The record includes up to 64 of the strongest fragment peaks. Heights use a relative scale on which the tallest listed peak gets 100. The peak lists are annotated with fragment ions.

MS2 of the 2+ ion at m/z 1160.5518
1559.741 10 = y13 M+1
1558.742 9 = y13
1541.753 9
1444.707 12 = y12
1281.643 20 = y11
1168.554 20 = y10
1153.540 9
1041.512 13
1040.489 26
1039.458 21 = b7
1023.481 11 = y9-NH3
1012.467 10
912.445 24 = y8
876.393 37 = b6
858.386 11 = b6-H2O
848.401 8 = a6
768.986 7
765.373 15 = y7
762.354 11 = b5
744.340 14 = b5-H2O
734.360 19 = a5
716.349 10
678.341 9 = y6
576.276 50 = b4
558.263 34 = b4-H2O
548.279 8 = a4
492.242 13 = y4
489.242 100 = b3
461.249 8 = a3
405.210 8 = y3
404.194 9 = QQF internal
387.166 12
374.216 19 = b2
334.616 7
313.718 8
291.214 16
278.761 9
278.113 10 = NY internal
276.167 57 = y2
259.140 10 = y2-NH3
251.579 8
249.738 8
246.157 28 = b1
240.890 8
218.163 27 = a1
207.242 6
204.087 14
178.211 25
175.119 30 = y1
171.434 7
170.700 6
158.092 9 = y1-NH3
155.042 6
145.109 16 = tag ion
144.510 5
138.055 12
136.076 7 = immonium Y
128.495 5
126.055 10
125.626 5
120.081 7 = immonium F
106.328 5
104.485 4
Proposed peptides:
* [+144.1021]-TQDSWNYLQQFSSVSETR (confident)
PTMs: an iTRAQ 4-plex tag on the N-terminus
Formula: C98[13C]3H150N27[15N]O35
Precursor error: +0.0 ppm
Backbone bonds with an ion: 15 of 17
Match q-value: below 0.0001
Source protein: Glutamine rich 2 (Qrich2, A0A140LIY9)
Observed mass: 2319.089 Da

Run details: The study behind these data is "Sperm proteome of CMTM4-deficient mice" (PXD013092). Taxon: Mus musculus. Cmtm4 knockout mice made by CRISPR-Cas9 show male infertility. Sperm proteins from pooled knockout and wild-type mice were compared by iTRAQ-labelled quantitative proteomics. Experimental condition: material: sperm; itraq mix: Cmtm4 knockout and wild type. Cleaved with trypsin. The peptides were measured on Q Exactive.